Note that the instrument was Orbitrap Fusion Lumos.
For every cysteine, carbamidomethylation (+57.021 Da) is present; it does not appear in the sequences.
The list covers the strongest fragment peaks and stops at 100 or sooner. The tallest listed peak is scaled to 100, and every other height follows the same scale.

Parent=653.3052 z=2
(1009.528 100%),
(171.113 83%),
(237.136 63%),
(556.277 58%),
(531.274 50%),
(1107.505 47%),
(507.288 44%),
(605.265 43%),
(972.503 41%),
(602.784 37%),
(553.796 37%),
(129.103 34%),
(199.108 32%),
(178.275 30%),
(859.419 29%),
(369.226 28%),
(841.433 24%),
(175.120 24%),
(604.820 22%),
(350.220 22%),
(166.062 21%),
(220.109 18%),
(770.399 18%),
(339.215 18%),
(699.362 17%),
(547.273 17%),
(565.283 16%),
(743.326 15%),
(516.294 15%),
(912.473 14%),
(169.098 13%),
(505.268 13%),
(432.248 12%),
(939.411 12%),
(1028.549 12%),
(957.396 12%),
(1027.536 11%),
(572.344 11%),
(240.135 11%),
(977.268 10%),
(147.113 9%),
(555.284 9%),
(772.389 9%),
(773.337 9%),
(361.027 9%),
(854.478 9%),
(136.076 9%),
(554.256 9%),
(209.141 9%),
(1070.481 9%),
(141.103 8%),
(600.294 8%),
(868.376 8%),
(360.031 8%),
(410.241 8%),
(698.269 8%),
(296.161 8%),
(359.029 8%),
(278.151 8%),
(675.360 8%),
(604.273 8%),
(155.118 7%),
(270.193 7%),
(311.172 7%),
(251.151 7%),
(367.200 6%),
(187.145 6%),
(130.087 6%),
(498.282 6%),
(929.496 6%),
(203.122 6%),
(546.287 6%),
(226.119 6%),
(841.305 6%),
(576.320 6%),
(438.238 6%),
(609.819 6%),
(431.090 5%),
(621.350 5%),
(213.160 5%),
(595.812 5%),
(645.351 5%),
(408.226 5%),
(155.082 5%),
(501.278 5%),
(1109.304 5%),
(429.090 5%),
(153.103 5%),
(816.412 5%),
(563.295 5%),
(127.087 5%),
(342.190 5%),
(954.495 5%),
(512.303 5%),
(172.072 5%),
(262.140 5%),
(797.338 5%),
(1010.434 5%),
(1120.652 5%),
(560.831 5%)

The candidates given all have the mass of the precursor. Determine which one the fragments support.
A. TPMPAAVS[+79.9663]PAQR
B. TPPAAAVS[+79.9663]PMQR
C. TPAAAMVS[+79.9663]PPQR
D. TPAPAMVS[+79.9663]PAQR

It's B: TPPAAAVS[+79.9663]PMQR. How many b and y ions match? 5 for A, 13 for B, 5 for C and 9 for D.

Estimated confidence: confident
Annotation:
171.113	a2
175.120	y1
199.108	b2
240.135	internal-PAA
278.151	b3-H2O
296.161	b3
311.172	internal-PAAA
367.200	b4
408.226	internal-PPAAA
410.241	a5
438.238	b5
505.268	y10-H3PO4++
507.288	internal-PPAAAV
531.274	y4
553.796	y11-H3PO4++
554.256	y10++
600.294	y5-H3PO4
602.784	y11++
698.269	y5
699.362	y6-H3PO4
770.399	y7-H3PO4
797.338	y6
841.433	y8-H3PO4
868.376	y7
912.473	y9-H3PO4
939.411	y8
1009.528	y10-H3PO4
1107.505	y10